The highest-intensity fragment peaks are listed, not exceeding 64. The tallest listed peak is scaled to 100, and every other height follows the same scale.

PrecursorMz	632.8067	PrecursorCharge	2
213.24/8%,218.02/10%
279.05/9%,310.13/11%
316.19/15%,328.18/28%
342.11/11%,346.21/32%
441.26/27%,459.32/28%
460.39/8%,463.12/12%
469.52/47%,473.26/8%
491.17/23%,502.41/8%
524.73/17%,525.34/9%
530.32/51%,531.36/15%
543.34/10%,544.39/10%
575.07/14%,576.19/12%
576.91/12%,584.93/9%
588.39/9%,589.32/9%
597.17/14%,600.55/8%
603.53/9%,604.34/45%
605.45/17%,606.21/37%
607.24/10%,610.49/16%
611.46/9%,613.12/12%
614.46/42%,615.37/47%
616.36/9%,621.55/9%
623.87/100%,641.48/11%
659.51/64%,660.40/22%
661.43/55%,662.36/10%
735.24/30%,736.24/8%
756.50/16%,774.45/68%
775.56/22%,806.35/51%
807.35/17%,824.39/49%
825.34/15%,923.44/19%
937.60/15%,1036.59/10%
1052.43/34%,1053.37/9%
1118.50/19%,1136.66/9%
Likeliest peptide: [-17.0265]-QSEYDEAIKAK
Match confidence: 0.99
Modified residues: cyclisation to pyroglutamate on the N-terminus
Calculated monoisotopic mass: 1263.5983 Da
Bonds covered: 8 of 10
Assignments: 218.02 [y2 +AK], 346.21 [y3 +K], 459.32 [y4 +I], 530.32 [y5 +A], 659.51 [y6 +E], 774.45 [y7 +D], 937.60 [y8 +Y], 469.52 [y8²⁺], 328.18 [b3 +[-17.0265]-QSE], 491.17 [b4 +Y], 606.21 [b5 +D], 735.24 [b6 +E], 806.35 [b7 +A], 1118.50 [b10 +IKA], 441.26 [y4-H2O], 310.13 [b3-H2O], 473.26 [b4-H2O], 463.12 [a4], 623.87 [precursor-H2O²⁺], 460.39 [y4+i], 531.36 [y5+i], 607.24 [b5+i], 660.40 [y6+i], 736.24 [b6+i], 775.56 [y7+i], 807.35 [b7+i]

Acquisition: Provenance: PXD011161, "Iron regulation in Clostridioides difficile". Biological source: Clostridioides difficile 050-P50-2011. Cleaved with trypsin. The peptide ions were fragmented by CID; the mass spectrometer was LTQ Orbitrap Elite. Fragments were measured at unit resolution, so match them within 0.5 m/z.